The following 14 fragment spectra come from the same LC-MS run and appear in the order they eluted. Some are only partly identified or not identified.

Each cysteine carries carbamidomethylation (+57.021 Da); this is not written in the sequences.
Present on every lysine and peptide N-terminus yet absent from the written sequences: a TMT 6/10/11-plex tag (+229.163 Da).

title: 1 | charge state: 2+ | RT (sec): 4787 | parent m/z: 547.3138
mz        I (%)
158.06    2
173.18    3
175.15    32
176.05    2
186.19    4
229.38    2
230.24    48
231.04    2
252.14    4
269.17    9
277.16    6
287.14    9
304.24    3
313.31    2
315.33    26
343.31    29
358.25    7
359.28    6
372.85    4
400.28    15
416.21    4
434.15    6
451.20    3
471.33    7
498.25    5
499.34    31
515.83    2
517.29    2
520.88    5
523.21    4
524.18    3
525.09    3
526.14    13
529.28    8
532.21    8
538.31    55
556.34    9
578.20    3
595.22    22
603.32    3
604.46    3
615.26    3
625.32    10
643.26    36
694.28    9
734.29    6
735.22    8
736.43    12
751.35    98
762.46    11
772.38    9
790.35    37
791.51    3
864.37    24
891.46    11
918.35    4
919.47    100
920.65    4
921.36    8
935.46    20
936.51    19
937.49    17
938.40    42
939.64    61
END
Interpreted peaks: y1 175.15, y2 304.24, y3 451.20, y5 595.22, y6 694.28, y7 751.35, b1 343.31, b2 400.28, b3 499.34, b4 556.34, b5 643.26, b6 790.35, b7 919.47, y1-NH3 158.06, y2-NH3 287.14, y3-NH3 434.15, y5-NH3 578.20, y7-NH3 734.29, b5-H2O 625.32, b6-H2O 772.38, a1 315.33, a3 471.33, a6 762.46, a7 891.46, b6 isotope 791.51, b7 isotope 920.65
Proposed peptides:
1. IGVGSFQ[Deamidated]R | 99%
PTMs: deamidation on Q7
Theoretical neutral mass: 1092.6130 Da
Precursor mass error: -0.0 ppm
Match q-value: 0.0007
Neutral mass: 1092.613 Da
Residues the ladder does not order: none

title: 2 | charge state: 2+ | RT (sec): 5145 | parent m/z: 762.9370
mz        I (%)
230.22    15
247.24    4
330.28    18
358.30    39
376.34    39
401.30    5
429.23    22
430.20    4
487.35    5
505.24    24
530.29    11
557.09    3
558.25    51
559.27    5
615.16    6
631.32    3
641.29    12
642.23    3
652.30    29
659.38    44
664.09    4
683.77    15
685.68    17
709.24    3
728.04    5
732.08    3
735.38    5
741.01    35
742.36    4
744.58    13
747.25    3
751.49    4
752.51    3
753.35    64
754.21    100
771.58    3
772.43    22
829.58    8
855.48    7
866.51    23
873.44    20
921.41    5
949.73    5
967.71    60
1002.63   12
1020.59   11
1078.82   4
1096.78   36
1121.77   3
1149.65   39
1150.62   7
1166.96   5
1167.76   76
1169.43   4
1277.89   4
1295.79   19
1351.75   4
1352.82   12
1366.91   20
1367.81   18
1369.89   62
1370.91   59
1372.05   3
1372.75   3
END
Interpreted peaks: y1 376.34, y2 505.24, y3 652.30, y4 753.35, y5 866.51, y6 967.71, y7 1096.78, y8 1167.76, b1 358.30, b2 429.23, b3 558.25, b4 659.38, b5 772.43, b6 873.44, b7 1020.59, b8 1149.65, y2-H2O 487.35, y4-H2O 735.38, y6-H2O 949.73, b4-H2O 641.29, b6-H2O 855.48, b7-H2O 1002.63, a1 330.28, a2 401.30, a3 530.29, a4 631.32, parent-H2O 2+ 754.21, b2 isotope 430.20, b3 isotope 559.27
Proposed peptides:
1. QAETITFEK | 99%
PTMs: only the fixed ones
Theoretical neutral mass: 1523.8601 Da
Precursor mass error: -0.4 ppm
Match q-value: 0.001
Neutral mass: 1523.859 Da
Residues the ladder does not order: none

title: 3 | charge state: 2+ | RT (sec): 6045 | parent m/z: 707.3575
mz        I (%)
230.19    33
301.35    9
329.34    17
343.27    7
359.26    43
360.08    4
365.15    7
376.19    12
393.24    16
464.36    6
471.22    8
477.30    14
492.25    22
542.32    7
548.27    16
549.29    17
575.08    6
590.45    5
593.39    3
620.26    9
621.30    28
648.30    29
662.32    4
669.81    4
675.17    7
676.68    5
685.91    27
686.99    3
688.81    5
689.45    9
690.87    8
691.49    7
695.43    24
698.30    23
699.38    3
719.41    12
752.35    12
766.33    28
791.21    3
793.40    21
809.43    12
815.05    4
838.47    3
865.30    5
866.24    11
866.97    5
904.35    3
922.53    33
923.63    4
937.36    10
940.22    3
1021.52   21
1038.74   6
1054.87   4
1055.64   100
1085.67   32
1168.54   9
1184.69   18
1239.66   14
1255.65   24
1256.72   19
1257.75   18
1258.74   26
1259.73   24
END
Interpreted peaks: y3 359.26, y6 662.32, y7 793.40, y8 922.53, y9 1021.52, b1 393.24, b2 492.25, b3 621.30, b4 752.35, b5 809.43, b7 1055.64, b8 1168.54, b9 1239.66, y8-H2O 904.35, a1 365.15, a2 464.36, a3 593.39, parent-H2O 2+ 698.30, y3 isotope 360.08, y8 isotope 923.63
Proposed peptides:
1. YVQ[Deamidated]MGMDIAR | 99%
PTMs: deamidation on Q3
Theoretical neutral mass: 1412.6995 Da
Precursor mass error: +0.7 ppm
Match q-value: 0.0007
Neutral mass: 1412.700 Da
Residues the ladder does not order: M6-D7

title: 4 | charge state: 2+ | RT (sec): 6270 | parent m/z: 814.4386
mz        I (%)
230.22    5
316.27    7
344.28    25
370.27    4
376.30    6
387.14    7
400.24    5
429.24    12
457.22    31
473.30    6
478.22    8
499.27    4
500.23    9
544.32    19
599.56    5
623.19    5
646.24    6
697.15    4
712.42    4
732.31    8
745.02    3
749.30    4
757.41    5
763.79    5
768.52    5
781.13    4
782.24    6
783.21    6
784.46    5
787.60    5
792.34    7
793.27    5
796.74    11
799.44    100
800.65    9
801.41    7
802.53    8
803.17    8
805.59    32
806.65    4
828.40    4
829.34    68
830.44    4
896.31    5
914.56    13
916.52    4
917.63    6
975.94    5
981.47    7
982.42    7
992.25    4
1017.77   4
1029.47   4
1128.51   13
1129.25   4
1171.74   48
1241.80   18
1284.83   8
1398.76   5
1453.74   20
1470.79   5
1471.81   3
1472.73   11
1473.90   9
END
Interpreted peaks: y3 387.14, y4 500.23, y6 712.42, y7 799.44, y7 2+ 400.24, y8 914.56, y10 1171.74, y11 1284.83, b1 344.28, b2 457.22, b5 829.34, b6 916.52, b7 1029.47, b8 1128.51, b9 1241.80, b11 1453.74, y3-NH3 370.27, a1 316.27, a2 429.24, parent-H2O 2+ 805.59, b5 isotope 830.44
Proposed peptides:
1. NLPCN[Deamidated]SLVLPDR | 99%
PTMs: deamidation on N5
Theoretical neutral mass: 1626.8602 Da
Precursor mass error: +1.5 ppm
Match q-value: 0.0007
Neutral mass: 1626.863 Da
Residues the ladder does not order: P3-C4, P10-D11

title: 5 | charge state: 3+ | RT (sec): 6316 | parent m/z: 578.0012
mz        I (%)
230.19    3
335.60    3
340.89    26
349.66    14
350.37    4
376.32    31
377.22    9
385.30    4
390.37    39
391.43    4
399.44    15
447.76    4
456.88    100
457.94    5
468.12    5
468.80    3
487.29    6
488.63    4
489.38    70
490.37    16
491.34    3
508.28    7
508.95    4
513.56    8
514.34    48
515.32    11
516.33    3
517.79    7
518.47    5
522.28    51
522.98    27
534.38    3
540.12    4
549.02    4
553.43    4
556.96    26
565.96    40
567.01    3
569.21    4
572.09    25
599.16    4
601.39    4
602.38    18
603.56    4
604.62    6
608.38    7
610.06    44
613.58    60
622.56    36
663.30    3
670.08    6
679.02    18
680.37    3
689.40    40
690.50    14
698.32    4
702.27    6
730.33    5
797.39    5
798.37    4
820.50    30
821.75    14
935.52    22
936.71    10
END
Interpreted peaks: y1 376.32, y2 489.38, y3 602.38, y4 689.40, y5 820.50, y6 935.52, y7 2+ 517.79, y9 2+ 610.06, b2 514.34, b4 698.32, b4 2+ 349.66, b5 797.39, b5 2+ 399.44, b6 2+ 456.88, b7 2+ 522.28, b8 2+ 565.96, b9 2+ 622.56, b10 2+ 679.02, b4-H2O 680.37, b5-H2O 2+ 390.37, b8-H2O 2+ 556.96, b9-H2O 2+ 613.58, parent-H2O 3+ 572.09, y2 isotope 490.37, b2 isotope 515.32, y3 isotope 603.56, y4 isotope 690.50, y6 isotope 936.71
Proposed peptides:
1. FHPSVN[Deamidated]MSIIK | 99%
PTMs: deamidation on N6
Theoretical neutral mass: 1730.9795 Da
Precursor mass error: +1.3 ppm
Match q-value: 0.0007
Neutral mass: 1730.982 Da
Residues the ladder does not order: F1-H2, P3-S4

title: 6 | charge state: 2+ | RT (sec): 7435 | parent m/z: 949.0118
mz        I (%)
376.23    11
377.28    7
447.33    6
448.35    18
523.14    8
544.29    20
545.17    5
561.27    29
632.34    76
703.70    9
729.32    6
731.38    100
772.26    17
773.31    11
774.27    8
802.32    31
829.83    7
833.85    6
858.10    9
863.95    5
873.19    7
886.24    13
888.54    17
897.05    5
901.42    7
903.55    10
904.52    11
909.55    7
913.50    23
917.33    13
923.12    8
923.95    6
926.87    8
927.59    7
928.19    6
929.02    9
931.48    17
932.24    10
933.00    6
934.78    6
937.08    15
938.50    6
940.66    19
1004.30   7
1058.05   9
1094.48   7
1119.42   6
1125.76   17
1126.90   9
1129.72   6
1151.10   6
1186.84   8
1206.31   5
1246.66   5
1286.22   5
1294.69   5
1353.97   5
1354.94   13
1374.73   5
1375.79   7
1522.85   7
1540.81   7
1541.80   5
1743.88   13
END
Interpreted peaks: y1 376.23, y2 523.14, y7 1125.76, b3 544.29, b5 772.26, b6 903.55, b7 1004.30, b10 1374.73, y11-NH3 1522.85, b3 isotope 545.17, y7 isotope 1126.90
Proposed peptides:
1. QADLDMTLQEFK | 65%
2. something unlisted | 35%
Neutral mass: 1896.009 Da

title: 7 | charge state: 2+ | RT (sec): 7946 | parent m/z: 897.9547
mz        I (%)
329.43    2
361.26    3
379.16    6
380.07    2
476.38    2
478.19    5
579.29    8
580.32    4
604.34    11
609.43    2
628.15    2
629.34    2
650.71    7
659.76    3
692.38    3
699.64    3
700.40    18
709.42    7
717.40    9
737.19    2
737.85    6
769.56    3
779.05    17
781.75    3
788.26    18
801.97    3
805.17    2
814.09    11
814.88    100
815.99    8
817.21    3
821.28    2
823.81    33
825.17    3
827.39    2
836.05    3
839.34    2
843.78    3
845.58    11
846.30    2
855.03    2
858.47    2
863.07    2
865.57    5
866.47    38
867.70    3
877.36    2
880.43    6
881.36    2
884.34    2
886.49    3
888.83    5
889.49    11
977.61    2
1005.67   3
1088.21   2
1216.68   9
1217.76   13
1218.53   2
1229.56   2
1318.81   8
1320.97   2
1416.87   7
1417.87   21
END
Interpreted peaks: y4 379.16, y5 478.19, y6 579.29, b6 814.88, b10 1216.68, b12 1416.87, y4-H2O 361.26, y6 isotope 580.32, b6 isotope 815.99
Proposed peptides:
1. VDALGESTDVTVGTAM | 75%
2. something unlisted | 25%
Neutral mass: 1793.895 Da

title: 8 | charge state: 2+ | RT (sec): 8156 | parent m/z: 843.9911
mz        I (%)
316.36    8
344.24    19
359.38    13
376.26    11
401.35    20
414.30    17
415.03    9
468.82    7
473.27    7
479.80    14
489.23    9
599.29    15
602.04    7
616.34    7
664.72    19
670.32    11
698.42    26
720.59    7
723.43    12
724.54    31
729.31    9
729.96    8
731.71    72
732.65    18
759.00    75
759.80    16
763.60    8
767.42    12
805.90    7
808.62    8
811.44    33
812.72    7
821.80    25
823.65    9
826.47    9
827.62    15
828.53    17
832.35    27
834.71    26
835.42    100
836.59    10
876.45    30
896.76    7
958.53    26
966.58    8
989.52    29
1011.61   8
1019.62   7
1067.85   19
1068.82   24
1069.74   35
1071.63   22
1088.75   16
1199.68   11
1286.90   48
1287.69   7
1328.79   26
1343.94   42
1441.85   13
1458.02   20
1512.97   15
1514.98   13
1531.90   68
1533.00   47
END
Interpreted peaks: y3 359.38, y5 616.34, y6 729.31, y7 876.45, y8 989.52, y9 1088.75, y11 1286.90, y12 1343.94, b1 344.24, b2 401.35, b4 599.29, b5 698.42, b6 811.44, b7 958.53, b8 1071.63, b9 1199.68, b10 1328.79, b11 1441.85, b12 1512.97, a1 316.36, a5 670.32, parent-H2O 2+ 835.42
Proposed peptides:
1. NGPTVLFLQELAR | 99%
PTMs: only the fixed ones
Theoretical neutral mass: 1685.9667 Da
Precursor mass error: +0.5 ppm
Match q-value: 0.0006
Neutral mass: 1685.968 Da
Residues the ladder does not order: P3-T4

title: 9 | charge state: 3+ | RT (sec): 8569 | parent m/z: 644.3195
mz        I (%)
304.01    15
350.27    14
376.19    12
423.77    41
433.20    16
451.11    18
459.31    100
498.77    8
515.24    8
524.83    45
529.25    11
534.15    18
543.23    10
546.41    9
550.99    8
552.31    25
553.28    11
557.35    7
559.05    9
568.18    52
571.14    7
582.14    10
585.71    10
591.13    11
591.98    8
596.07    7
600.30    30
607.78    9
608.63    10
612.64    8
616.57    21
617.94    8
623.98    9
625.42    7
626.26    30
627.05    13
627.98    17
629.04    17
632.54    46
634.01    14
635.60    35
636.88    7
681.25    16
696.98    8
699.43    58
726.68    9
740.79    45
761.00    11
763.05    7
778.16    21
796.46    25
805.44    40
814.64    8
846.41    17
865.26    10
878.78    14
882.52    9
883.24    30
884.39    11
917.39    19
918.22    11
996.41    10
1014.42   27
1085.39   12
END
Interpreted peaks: y2 304.01, y3 451.11, y4 552.31, y5 681.25, y6 796.46, y7 883.24, y8 1014.42, y9 1085.39, y9 2+ 543.23, b3 529.25, b4 600.30, b5 699.43, b6 846.41, b6 2+ 423.77, b7 917.39, b7 2+ 459.31, b8 2+ 524.83, b9 2+ 568.18, b12 2+ 740.79, b13 2+ 814.64, b14 2+ 878.78, b13-H2O 2+ 805.44, y3-H2O or y7-H2O 2+ 433.20, y4-H2O or y9-H2O 2+ 534.15, y4 isotope 553.28, y7 isotope 884.39, b7 isotope 918.22
Proposed peptides:
1. DIAAVFAMSDQ[Deamidated]TFER | 98%
PTMs: deamidation on Q11
Theoretical neutral mass: 1929.9345 Da
Precursor mass error: +1.1 ppm
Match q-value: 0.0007
Neutral mass: 1929.937 Da
Residues the ladder does not order: D1-A3

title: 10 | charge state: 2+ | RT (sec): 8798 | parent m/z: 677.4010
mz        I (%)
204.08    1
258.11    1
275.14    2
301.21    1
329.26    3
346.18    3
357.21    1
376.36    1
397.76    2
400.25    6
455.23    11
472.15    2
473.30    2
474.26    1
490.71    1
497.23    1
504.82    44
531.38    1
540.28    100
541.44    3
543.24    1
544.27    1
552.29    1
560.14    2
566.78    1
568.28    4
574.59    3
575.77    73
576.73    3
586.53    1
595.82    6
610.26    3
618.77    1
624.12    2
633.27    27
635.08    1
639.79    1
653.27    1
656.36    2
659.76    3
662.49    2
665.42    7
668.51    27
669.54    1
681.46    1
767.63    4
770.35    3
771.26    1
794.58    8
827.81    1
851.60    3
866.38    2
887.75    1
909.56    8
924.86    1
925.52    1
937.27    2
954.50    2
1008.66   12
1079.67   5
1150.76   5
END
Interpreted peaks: y3 275.14, y4 346.18, y6 560.14, b2 400.25, b4 568.28, b6 794.58, b7 909.56, b8 1008.66, b9 1079.67, b10 1150.76, y4-NH3 329.26, parent-H2O 2+ 668.51
Proposed peptides:
1. AVPAILDVAANA | 99%
PTMs: only the fixed ones
Theoretical neutral mass: 1352.7867 Da
Precursor mass error: +0.6 ppm
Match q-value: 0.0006
Neutral mass: 1352.787 Da
Residues the ladder does not order: A1-V2, P3-A4, N11-A12

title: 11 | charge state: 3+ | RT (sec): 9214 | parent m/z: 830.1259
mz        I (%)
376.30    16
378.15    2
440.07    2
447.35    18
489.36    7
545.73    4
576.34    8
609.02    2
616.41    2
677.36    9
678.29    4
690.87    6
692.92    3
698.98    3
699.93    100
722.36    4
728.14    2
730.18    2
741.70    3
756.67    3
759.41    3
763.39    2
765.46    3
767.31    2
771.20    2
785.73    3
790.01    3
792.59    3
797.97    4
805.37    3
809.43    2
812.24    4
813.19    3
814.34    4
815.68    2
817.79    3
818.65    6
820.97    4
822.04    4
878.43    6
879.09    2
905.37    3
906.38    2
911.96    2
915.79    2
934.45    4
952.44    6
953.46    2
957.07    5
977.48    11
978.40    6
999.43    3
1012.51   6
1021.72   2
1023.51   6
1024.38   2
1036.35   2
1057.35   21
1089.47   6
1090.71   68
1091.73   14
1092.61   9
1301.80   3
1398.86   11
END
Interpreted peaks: y1 376.30, y2 447.35, y3 576.34, y4 677.36, y10 1301.80, y11 1398.86, b4 616.41, b5 763.39, b6 878.43, b7 977.48, b8 1090.71, b13 2+ 792.59, b16 2+ 957.07, b18 2+ 1057.35, y4 isotope 678.29, b7 isotope 978.40
Proposed peptides:
1. TVADFDVLPPIDADLTEAK | 99%
PTMs: only the fixed ones
Theoretical neutral mass: 2487.3514 Da
Precursor mass error: +1.8 ppm
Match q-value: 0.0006
Neutral mass: 2487.356 Da
Residues the ladder does not order: T1-D4, P10-A13, D14-L15

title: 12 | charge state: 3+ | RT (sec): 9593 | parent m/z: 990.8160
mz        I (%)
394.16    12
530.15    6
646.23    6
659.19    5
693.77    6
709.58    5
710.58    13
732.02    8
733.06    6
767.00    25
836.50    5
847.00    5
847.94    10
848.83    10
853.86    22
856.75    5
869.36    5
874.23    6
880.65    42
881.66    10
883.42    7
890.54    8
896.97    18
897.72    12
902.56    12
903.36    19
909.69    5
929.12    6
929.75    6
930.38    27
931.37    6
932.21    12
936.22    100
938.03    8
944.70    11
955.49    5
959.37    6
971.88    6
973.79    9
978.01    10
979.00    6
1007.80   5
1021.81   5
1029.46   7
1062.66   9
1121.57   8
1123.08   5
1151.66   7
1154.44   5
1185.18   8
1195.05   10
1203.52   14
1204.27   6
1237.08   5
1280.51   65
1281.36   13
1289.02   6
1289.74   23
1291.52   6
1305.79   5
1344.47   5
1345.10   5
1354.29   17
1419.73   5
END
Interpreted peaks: y3 394.16, y8 836.50, b10 1291.52, b12 1419.73, b12 2+ 710.58, b13 2+ 767.00, b15 2+ 880.65, b21 2+ 1203.52, b8-H2O 1029.46, b19-H2O 2+ 1123.08, b23-H2O 2+ 1280.51
Proposed peptides:
1. GACTLNNSMLGAININTCQAATAEVF | 60%
2. something unlisted | 40%
Neutral mass: 2969.426 Da

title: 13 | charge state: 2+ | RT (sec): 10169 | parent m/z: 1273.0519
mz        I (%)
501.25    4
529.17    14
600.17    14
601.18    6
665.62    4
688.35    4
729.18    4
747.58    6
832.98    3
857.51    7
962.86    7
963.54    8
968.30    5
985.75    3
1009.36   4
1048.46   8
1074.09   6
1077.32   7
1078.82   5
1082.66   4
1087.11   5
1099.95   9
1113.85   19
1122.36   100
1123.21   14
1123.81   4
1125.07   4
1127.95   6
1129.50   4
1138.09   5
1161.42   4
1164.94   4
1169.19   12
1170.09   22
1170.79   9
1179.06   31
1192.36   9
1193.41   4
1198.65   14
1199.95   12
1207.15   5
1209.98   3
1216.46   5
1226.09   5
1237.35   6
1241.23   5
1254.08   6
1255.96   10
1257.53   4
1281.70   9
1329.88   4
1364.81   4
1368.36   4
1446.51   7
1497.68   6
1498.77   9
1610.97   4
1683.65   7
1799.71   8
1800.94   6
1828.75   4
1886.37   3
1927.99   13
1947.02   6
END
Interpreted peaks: y10 1048.46, b2 529.17, b3 600.17, b7 1077.32, b9 1281.70, b10 1368.36, b11 1497.68, b12 1683.65, y8-H2O 729.18, a2 501.25
Proposed peptides:
1. WIASCDDGFSEWDGAMNAIGN | 90%
PTMs: only the fixed ones
Theoretical neutral mass: 2544.0889 Da
Precursor mass error: +0.2 ppm
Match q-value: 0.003
Neutral mass: 2544.089 Da
Residues the ladder does not order: W1-I2, S4-D7, G8-F9, D13-N21

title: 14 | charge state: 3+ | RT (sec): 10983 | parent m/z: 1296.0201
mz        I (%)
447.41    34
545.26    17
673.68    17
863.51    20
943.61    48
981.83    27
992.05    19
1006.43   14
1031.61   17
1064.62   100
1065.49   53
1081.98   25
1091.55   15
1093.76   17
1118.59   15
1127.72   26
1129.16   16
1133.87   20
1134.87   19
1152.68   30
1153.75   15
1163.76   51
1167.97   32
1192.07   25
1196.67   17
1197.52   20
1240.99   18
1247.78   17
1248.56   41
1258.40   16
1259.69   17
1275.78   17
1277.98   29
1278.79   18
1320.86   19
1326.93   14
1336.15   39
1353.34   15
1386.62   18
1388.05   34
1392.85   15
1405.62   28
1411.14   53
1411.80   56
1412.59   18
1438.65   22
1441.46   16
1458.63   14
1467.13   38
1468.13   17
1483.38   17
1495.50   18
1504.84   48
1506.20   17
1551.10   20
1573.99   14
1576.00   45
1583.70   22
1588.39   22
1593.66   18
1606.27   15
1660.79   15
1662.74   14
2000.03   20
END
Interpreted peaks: y2 447.41, y6 863.51, y9 1064.62, y10 1163.76, y11 1277.98, y12 1405.62, y14 1576.00, y16 2+ 943.61, y22 2+ 1247.78, b7 1031.61, b8 1118.59, b11 1504.84, b16 2000.03, b17 2+ 1081.98, b20 2+ 1240.99, b23 2+ 1411.14, b28 2+ 1606.27, y11-H2O 1259.69, b12-H2O 1573.99, y9 isotope 1065.49
Proposed peptides:
1. ITPIYLTSCLLSSGTYYFGLQNVGGSSTEVAK selected as M+1 | 90%
PTMs: only the fixed ones
Theoretical neutral mass: 3884.0323 Da
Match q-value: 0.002
Neutral mass: 3885.038 Da (M+1 peak)
Residues the ladder does not order: I1-T7, C9-L10, S12-Y16, G19-L20, G24-S26, S27-T28, E29-V30, A31-K32

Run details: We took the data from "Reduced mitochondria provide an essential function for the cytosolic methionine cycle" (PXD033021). Species: Paratrimastix pyriformis. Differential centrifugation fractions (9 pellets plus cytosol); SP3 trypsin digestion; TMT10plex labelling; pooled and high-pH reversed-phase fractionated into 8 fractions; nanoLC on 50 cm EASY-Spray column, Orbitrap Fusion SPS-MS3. Recorded for this sample: material: cells; tmt channels: differential centrifugation subcellular fractions (LOPIT). The proteins had been digested by trypsin. The peptide ions were fragmented by CID; the mass spectrometer was Orbitrap Fusion. Fragments were measured at unit resolution, so match them within 0.5 m/z.